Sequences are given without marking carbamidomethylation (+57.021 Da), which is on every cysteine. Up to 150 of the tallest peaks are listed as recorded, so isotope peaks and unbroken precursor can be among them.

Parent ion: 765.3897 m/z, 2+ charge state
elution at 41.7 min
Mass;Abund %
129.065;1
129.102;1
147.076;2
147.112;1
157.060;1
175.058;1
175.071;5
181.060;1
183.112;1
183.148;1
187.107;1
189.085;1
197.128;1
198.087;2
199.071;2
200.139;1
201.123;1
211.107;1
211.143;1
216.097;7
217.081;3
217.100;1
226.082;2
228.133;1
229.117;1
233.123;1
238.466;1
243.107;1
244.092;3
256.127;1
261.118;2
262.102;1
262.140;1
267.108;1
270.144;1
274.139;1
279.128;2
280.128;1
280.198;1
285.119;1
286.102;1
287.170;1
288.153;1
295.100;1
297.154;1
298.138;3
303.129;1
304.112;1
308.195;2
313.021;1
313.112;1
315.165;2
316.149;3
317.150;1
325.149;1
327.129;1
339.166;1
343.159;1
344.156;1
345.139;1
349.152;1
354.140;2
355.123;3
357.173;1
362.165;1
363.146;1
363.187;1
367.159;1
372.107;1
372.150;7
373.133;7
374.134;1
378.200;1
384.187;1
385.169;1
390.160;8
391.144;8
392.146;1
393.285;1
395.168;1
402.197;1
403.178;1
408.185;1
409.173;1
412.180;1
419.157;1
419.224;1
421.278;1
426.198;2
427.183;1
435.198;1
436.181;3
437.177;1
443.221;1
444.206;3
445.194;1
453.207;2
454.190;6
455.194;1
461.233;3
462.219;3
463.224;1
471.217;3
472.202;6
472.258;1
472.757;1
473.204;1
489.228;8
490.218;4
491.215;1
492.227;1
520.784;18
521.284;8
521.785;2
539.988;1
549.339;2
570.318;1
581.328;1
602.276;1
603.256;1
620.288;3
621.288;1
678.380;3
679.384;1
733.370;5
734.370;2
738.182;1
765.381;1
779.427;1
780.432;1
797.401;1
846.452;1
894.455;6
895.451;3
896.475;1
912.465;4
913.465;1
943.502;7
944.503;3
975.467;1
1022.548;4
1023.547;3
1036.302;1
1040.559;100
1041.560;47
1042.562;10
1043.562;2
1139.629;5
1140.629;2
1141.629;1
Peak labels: 147.112: y(1), 262.140: y(2), 363.187: y(3), 492.227: y(4), 620.288: y(5), 733.370: y(6), 846.452: y(7), 943.502: y(8), 472.258: y(8)++, 1040.559: y(9), 520.784: y(9)++, 1139.629: y(10), 570.318: y(10)++, 175.071: b(2), 262.102: b(3), 390.160: b(4), 489.228: b(5), 129.102: y(1)-H2O, 602.276: y(5)-H2O, 603.256: y(5)-NH3, 1022.548: y(9)-H2O, 157.060: b(2)-H2O, 244.092: b(3)-H2O, 372.150: b(4)-H2O, 373.133: b(4)-NH3, 471.217: b(5)-H2O, 472.202: b(5)-NH3, 147.076: a(2), 362.165: a(4), 461.233: a(5), 183.148: int PI-CO, 189.085: int TD-CO, 197.128: int VP, 198.087: int SQ-H2O, 199.071: int TD-H2O, 200.139: int QV-CO, 211.143: int PI, 216.097: int SQ, 217.081: int TD, 228.133: int QV, 285.119: int SSQ-H2O, 297.154: int SQV-H2O, 303.129: int SSQ, 308.195: int PPI, 315.165: int SQV, 402.197: int SSQV, 421.278: int PPIL, 549.339: int PPILQ, 581.328: int PILQE, 678.380: int PPILQE, 217.100: int SQ M+1, 374.134: b(4)-NH3 M+1, 472.757: y(8)++ M+1, 473.204: b(5)-NH3 M+1, 521.284: y(9)++ M+1, 521.785: y(9)++ M+2, 621.288: y(5) M+1, 679.384: int PPILQE M+1, 734.370: y(6) M+1, 944.503: y(8) M+1, 1023.547: y(9)-H2O M+1, 1041.560: y(9) M+1, 1042.562: y(9) M+2, 1043.562: y(9) M+3, 1140.629: y(10) M+1, 1141.629: y(10) M+2
First choice: SSSQVPPILQETDK isolated at M+1 (highly likely)
Modifications: none
Monoisotopic mass: 1527.7781 Da
Protein match: Protein LYRIC (MTDH, Q86UE4)
Position in protein: 532-545
Observed mass: 1528.765 Da (M+1 peak)
Order taken from the database: none

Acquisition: The sample was taken from Homo sapiens. Proteolytic enzyme: trypsin. Acquired with HCD fragmentation.